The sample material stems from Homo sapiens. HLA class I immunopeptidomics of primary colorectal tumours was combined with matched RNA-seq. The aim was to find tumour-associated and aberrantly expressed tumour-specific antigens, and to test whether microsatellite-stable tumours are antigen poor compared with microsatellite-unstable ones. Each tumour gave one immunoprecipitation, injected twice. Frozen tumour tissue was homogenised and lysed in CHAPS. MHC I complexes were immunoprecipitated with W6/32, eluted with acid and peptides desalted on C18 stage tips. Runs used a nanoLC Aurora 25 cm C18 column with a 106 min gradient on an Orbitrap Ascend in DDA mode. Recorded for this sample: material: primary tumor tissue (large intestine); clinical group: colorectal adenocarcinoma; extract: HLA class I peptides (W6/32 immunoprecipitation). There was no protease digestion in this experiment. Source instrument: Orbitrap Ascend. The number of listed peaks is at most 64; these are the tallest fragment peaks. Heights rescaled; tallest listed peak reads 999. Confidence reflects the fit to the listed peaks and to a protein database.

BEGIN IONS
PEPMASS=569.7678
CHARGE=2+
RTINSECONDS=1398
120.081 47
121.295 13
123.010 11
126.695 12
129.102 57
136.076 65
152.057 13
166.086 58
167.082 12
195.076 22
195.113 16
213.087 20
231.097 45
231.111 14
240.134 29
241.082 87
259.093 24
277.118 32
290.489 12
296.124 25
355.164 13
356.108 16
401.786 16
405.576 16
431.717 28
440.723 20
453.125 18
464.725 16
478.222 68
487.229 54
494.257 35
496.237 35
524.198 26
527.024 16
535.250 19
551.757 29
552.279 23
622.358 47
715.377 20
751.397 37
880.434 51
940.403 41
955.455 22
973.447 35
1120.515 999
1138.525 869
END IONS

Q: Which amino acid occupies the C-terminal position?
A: Phenylalanine, written F.

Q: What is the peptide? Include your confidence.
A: EEEEKKAEF
Estimated confidence: high, 99%

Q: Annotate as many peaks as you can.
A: 166.086: y(1), 494.257: y(4), 622.358: y(5), 751.397: y(6), 880.434: y(7), 440.723: y(7) 2+, 259.093: b(2), 973.447: b(8), 487.229: b(8) 2+, 277.118: y(2)-H2O, 431.717: y(7)-H2O 2+, 496.237: y(8)-H2O 2+, 241.082: b(2)-H2O, 478.222: b(8)-H2O 2+, 231.097: a(2), 1138.525: p, 120.081: Imm-F

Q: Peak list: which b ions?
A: b2 and b8.

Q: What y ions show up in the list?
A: y1, y4, y5, y6 and y7.